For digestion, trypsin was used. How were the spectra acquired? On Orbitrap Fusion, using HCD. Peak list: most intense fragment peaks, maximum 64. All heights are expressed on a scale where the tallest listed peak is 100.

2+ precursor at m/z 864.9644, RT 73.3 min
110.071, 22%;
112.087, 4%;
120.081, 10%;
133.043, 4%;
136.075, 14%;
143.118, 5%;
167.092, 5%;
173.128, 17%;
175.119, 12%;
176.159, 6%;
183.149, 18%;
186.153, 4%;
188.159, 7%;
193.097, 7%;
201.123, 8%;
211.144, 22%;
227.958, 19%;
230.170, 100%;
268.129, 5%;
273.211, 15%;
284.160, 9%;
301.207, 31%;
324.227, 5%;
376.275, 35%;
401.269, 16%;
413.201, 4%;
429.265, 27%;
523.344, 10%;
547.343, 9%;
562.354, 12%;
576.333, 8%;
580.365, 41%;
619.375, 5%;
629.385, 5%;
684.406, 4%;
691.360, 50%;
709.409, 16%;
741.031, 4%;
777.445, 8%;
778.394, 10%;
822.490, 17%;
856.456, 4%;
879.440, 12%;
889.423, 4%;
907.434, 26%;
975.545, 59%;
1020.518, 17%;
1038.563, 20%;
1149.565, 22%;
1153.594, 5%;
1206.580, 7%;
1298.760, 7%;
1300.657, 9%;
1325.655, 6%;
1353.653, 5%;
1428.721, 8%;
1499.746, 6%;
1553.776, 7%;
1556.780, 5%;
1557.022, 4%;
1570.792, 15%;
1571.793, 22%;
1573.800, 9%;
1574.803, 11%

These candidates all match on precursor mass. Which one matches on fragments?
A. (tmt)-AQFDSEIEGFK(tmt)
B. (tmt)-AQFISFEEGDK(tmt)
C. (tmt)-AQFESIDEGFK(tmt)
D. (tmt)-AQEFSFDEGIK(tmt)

A, i.e. (tmt)-AQFDSEIEGFK(tmt). Matched b and y fragment ions: 19 for A, 8 for B, 14 for C and 6 for D.

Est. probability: 99%
Matched peaks:
120.081,F immonium
230.170,intact tag
273.211,a1
301.207,b1
376.275,y1
401.269,a2
429.265,b2
523.344,y2
562.354,y3-H2O
576.333,b3
580.365,y3
691.360,b4
709.409,y4
778.394,b5
822.490,y5
856.456,precursor-NH3(2+)
879.440,a6
889.423,b6-H2O
907.434,b6
1020.518,b7
1038.563,y7
1149.565,b8
1153.594,y8
1206.580,b9
1300.657,y9
1325.655,a10
1353.653,b10
1428.721,y10